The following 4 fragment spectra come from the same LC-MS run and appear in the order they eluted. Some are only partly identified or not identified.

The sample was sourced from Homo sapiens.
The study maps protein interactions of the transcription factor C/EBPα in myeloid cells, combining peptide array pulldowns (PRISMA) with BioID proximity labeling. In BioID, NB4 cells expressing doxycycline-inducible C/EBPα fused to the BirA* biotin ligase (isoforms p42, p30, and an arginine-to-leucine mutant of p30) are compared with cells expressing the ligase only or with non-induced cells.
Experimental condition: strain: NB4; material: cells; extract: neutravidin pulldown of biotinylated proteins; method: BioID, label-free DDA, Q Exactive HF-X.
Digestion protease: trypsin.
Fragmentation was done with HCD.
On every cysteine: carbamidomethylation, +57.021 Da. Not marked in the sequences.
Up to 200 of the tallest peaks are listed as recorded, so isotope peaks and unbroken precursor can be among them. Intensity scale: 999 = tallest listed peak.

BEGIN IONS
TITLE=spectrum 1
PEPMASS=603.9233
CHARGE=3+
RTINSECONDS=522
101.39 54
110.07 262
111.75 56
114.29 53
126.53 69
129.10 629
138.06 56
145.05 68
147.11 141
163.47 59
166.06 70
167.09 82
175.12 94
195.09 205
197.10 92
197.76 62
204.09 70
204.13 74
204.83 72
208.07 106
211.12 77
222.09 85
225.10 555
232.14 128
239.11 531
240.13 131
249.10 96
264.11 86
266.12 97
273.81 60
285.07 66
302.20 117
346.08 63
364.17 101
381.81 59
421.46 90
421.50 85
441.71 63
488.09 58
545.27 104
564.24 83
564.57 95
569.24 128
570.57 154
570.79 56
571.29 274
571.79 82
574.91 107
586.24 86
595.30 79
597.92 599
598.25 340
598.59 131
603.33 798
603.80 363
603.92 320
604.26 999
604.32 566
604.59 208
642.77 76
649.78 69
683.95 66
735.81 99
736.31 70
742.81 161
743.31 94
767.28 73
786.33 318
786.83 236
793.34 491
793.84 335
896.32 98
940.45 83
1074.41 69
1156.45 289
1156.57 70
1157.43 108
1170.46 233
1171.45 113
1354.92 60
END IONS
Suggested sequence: not identified

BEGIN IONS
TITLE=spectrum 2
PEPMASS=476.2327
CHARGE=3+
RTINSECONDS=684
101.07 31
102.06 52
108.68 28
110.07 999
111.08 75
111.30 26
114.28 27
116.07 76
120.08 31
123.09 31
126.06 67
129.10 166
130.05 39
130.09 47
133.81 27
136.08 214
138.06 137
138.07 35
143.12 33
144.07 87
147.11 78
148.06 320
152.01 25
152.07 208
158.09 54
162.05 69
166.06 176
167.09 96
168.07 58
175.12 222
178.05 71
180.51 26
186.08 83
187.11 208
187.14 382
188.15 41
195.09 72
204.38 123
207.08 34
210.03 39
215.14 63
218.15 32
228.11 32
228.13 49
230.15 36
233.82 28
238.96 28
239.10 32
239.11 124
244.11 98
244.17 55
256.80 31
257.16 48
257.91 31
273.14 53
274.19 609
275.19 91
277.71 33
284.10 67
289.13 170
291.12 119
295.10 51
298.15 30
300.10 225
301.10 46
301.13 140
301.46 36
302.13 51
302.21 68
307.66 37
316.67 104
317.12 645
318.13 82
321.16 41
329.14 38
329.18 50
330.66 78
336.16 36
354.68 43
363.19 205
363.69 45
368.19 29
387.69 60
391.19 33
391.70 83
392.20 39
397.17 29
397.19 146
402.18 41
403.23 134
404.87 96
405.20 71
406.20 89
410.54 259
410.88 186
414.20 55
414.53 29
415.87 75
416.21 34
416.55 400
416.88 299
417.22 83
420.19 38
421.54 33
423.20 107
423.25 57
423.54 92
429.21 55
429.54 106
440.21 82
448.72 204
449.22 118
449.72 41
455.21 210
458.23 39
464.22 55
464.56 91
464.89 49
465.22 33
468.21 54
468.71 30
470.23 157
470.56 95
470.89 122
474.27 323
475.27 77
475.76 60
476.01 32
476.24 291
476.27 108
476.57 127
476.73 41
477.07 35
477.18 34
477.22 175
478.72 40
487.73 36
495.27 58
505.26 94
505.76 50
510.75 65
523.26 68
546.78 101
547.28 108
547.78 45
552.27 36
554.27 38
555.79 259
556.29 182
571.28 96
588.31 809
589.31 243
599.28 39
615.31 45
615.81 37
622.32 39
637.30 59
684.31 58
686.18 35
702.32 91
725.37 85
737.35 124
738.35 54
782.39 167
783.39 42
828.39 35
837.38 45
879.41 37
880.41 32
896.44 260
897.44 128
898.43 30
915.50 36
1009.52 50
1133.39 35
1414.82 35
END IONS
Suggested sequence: YH(+15.99)TINGHNAEVR (0.75)
Peak annotations: imm E (102.06), imm H (110.07), imm H 13C (111.08), imm Y (136.08), y1-NH3 (158.09), int. GH-CO (167.09), y1 (175.12), int. TI-CO (187.14), int. TI-CO 13C (188.15), int. GH (195.09), int. TI (215.14), int. IN (228.13), y2-NH3 (257.16), y2 (274.19), y2 13C (275.19), a2 (289.13), b2 (317.12), b2 13C (318.13), int. TIN (329.18), y6-NH3²⁺ (354.68), y6²⁺ (363.19), y6²⁺ 13C (363.69), int. H(+15.99)TI (368.19), y7²⁺ (391.70), y7²⁺ 13C (392.20), y3 (403.23), int. NAEV (414.20), b7²⁺ (420.19), y8-NH3²⁺ (440.21), y8²⁺ (448.72), y8²⁺ 13C (449.22), y8²⁺ 13C2 (449.72), b8-H2O²⁺ (468.21), b8-H2O²⁺ 13C (468.71), precursor-H2O³⁺ (470.23), precursor-H2O³⁺ 13C (470.56), precursor-H2O³⁺ 13C2 (470.89), y4 (474.27), y4 13C (475.27), precursor³⁺ (476.24), precursor³⁺ 13C (476.57), y9²⁺ (505.26), y9²⁺ 13C (505.76), y10-H2O²⁺ (546.78), y10-NH3²⁺ (547.28), y10-NH3²⁺ 13C (547.78), y10²⁺ (555.79), y10²⁺ 13C (556.29), y5-NH3 (571.28), y5 (588.31), y5 13C (589.31), b6-H2O (684.31), b6 (702.32), y6 (725.37), y7 (782.39), y7 13C (783.39), y8-NH3 (879.41), y8-NH3 13C (880.41), y8 (896.44), y8 13C (897.44), y8 13C2 (898.43), y9 (1009.52)

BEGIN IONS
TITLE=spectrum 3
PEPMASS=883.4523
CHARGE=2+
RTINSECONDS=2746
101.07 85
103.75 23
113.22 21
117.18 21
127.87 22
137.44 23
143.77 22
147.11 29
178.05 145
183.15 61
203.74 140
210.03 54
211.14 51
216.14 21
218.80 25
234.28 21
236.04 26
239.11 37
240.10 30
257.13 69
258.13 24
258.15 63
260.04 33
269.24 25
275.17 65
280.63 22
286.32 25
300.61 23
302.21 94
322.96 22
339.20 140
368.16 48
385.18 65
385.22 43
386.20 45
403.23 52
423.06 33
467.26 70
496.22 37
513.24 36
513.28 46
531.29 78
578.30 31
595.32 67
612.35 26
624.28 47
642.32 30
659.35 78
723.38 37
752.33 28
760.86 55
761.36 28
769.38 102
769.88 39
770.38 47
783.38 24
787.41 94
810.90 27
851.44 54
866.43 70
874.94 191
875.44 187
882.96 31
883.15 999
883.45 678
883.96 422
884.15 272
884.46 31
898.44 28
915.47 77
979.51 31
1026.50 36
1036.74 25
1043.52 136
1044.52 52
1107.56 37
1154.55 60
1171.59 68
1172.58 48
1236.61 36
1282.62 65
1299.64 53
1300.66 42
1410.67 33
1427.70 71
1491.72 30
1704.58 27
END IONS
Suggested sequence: PLQQQQQQQQQQQK (0.99)
Molecular formula: C72H120N26O26
Calculated mass: 1764.8867 Da
Protein's organism: Homo sapiens
Residues the ladder does not order: P1-L2
Peak annotations: imm Q (101.07), y1 (147.11), a2 (183.15), b2 (211.14), int. QQ (257.13), int. QQ 13C (258.13), y2-NH3 (258.15), y2 (275.17), b3 (339.20), int. QQQ (385.18), y3-H2O (385.22), y3-NH3 (386.20), y3 (403.23), b4 (467.26), int. QQQQ (513.24), y4-H2O (513.28), y4 (531.29), b5-NH3 (578.30), b5 (595.32), y5-NH3 (642.32), y5 (659.35), b6 (723.38), y6 (787.41), b7 (851.44), precursor-NH3²⁺ (874.94), precursor-NH3²⁺ 13C (875.44), precursor²⁺ (883.45), precursor²⁺ 13C (883.96), precursor²⁺ 13C2 (884.46), y7-NH3 (898.44), y7 (915.47), b8 (979.51), y8-NH3 (1026.50), y8 (1043.52), y8 13C (1044.52), b9 (1107.56), y9-NH3 (1154.55), y9 (1171.59), y10-NH3 (1282.62), y10 (1299.64), y11-NH3 (1410.67), y11 (1427.70)

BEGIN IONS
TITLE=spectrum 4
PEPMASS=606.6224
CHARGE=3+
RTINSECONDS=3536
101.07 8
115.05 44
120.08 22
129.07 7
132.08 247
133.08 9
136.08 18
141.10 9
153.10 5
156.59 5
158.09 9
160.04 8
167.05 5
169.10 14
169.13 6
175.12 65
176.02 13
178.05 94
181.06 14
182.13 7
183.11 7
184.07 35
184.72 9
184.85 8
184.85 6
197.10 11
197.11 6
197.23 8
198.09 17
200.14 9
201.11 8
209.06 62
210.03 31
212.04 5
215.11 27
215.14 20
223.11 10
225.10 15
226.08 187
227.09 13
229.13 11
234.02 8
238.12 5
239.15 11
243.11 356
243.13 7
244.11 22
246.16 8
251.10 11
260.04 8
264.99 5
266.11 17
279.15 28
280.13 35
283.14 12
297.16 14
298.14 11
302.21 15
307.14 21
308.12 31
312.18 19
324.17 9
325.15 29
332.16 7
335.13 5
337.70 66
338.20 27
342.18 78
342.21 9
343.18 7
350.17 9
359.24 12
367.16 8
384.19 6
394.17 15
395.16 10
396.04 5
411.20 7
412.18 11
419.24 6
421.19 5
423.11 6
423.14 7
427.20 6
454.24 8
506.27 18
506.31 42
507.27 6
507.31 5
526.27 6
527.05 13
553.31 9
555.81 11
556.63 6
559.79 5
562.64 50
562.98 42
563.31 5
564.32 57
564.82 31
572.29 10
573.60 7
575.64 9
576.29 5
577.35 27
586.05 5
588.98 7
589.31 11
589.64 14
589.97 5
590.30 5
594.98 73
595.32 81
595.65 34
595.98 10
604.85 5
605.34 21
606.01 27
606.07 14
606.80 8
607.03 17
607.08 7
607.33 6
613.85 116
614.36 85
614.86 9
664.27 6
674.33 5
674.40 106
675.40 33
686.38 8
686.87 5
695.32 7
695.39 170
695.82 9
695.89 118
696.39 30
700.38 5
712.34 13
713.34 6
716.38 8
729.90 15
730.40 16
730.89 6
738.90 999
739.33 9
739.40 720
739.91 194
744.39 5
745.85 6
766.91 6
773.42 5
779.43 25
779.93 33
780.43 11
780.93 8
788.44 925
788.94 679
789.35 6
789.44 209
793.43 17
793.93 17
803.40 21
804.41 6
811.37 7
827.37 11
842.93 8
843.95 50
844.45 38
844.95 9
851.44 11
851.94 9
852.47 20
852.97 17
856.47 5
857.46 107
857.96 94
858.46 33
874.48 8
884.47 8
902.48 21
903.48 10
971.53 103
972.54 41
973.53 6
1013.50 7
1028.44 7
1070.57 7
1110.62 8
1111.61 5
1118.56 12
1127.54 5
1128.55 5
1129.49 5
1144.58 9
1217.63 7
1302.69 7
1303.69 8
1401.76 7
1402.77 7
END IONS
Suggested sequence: VPMTFITNSN(+0.98)GEVDHR (0.35)
Peak annotations: imm F (120.08), y2²⁺ (156.59), y1-NH3 (158.09), a2 (169.13), y1 (175.12), y2 (312.18), b4-H2O (411.20), y3 (427.20), y4 (526.27), y15³⁺ (573.60), b5 (576.29), y12²⁺ (695.32), y12²⁺ 13C (695.82), y6 (712.34), y6 13C (713.34), y13²⁺ (745.85), y14²⁺ (811.37), y7 (827.37), y9 (1028.44), y10 (1129.49)